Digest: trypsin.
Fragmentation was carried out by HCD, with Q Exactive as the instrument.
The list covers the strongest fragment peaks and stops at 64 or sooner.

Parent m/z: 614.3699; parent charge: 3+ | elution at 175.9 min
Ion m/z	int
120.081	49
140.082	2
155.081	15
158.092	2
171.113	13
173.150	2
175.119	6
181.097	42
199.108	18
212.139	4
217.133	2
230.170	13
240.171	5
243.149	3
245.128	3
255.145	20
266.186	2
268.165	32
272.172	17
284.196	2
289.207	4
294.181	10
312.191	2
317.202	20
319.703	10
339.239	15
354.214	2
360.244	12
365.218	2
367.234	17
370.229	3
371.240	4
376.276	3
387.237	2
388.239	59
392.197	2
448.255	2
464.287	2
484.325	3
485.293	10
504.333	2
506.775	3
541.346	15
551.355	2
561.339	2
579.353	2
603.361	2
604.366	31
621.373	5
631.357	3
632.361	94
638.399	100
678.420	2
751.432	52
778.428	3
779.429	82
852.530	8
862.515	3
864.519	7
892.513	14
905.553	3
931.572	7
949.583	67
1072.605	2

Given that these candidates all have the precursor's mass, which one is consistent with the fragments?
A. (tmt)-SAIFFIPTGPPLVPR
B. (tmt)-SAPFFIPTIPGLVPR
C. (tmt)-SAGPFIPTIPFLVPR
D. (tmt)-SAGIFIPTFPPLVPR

B fits best. A count of matched b and y ions gives 7 for A, 15 for B, 6 for C and 7 for D.

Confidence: very strong, 99%
Labelled peaks: 120.081 = immonium F; 155.081 = internal PG; 158.092 = y1-17; 171.113 = internal GL; 175.119 = y1; 181.097 = internal PT-18; 199.108 = internal PT; 217.133 = internal PF-28; 230.170 = whole tag; 245.128 = internal PF; 255.145 = y2-17; 268.165 = internal IPG; 272.172 = y2; 289.207 = a1; 294.181 = internal IPT-18; 312.191 = internal IPT; 317.202 = b1; 319.703 = y6^2; 354.214 = y3-17; 360.244 = a2; 367.234 = internal PGLV; 370.229 = b2-18; 371.240 = y3; 388.239 = b2; 392.197 = internal PFF; 464.287 = internal PGLVP; 484.325 = y4; 485.293 = b3; 541.346 = y5; 579.353 = internal PTIPGL; 604.366 = a4; 621.373 = y6-17; 632.361 = b4; 638.399 = y6; 751.432 = a5; 779.429 = b5; 852.530 = y8; 864.519 = a6; 892.513 = b6; 931.572 = y9-18; 949.583 = y9; 1072.605 = b8-18